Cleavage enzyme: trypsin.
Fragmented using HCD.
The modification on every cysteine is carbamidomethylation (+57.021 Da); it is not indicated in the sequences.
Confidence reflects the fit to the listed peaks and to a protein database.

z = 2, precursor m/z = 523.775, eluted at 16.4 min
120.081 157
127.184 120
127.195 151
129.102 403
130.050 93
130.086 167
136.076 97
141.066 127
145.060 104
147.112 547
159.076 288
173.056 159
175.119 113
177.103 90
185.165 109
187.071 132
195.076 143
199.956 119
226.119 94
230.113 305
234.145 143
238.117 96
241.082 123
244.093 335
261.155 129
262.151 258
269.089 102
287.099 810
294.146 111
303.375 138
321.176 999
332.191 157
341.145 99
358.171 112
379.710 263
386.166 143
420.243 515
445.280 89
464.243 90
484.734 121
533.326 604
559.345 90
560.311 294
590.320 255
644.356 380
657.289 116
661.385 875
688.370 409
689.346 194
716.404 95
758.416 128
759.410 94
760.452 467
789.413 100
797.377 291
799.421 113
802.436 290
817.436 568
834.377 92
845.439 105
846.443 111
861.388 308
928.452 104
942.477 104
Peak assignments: 147.112 is y1 | 234.145 is y2 | 321.176 is y3 | 420.243 is y4 | 533.326 is y5 | 661.385 is y6 | 760.452 is y7 | 173.056 is b2 | 287.099 is b3 | 386.166 is b4 | 129.102 is y1-H2O | 130.086 is y1-NH3 | 644.356 is y6-NH3 | 269.089 is b3-H2O | 145.060 is a2 | 358.171 is a4
Possible sequences: {"DGNVQLVSSK": "99%"}
Modified residues: none
Elemental formula: C43H75N13O17
Intensity explained: 45%
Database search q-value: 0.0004
Measured neutral mass: 1045.535 Da
Order not shown by the fragments: D1-G2